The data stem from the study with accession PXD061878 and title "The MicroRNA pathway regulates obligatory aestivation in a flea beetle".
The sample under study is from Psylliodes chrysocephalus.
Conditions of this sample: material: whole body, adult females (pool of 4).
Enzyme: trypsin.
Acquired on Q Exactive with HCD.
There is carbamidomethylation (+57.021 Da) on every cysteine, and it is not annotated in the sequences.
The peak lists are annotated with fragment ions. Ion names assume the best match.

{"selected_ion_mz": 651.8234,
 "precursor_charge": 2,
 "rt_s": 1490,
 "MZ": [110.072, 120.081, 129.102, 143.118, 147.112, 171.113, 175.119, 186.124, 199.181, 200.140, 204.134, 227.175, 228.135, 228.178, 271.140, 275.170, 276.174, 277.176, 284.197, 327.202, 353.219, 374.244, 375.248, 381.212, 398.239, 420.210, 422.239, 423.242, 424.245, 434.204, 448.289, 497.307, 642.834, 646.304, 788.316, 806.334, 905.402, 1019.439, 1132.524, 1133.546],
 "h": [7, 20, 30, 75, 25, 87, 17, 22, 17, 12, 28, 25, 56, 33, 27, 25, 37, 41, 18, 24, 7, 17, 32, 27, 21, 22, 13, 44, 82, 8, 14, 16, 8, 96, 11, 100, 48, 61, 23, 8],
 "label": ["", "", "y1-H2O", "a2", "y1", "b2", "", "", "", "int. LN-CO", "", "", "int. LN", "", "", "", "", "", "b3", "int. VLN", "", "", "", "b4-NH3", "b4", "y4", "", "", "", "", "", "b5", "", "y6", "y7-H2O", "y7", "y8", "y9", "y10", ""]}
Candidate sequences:
- AVLNVCPESGEK | 0.98
Calculated mass: 1301.6286 Da
Cleavages seen: 7 of 11
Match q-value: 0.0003
From protein: Uncharacterized protein (PSYICH_LOCUS2959, A0A9P0G473)